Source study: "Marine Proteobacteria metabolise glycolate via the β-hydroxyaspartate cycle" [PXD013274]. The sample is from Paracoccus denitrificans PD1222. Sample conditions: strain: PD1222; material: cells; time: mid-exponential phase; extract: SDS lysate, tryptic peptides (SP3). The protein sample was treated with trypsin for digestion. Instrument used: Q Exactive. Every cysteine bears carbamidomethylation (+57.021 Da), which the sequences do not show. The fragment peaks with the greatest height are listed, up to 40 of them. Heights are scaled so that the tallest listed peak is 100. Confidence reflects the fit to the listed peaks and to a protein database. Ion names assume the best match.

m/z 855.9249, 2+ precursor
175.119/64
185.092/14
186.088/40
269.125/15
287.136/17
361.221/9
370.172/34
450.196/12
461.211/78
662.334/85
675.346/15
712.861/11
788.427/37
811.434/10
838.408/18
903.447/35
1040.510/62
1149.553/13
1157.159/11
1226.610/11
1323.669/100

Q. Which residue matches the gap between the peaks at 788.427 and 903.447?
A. A residue mass of 115.027, that of aspartate (D), matches the observed gap of 115.020.

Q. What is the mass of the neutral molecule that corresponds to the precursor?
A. 1709.835 Da = 2 × (m/z − 1.00728).

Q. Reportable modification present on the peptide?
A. No modifications to list.

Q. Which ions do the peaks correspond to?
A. 175.119 y1 +R, 675.346 y6, 788.427 y7 +L, 903.447 y8 +D, 1040.510 y9 +H, 1226.610 y11 +SV, 1323.669 y12 +P, 662.334 y12++, 712.861 y13++ +T, 186.088 b2 +GQ, 287.136 b3 +T, 269.125 b3-H2O, 370.172 b4-H2O, 185.092 int. PS

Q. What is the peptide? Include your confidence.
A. GQTTPSVHDLGQISDR, probability 99%

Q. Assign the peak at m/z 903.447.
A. m/z 903.447: y8, the last 8 residues (DLGQISDR), charge 1+.

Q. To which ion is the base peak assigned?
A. Peak m/z 1323.669 -> y12: the last 12 residues (PSVHDLGQISDR), charge 1+.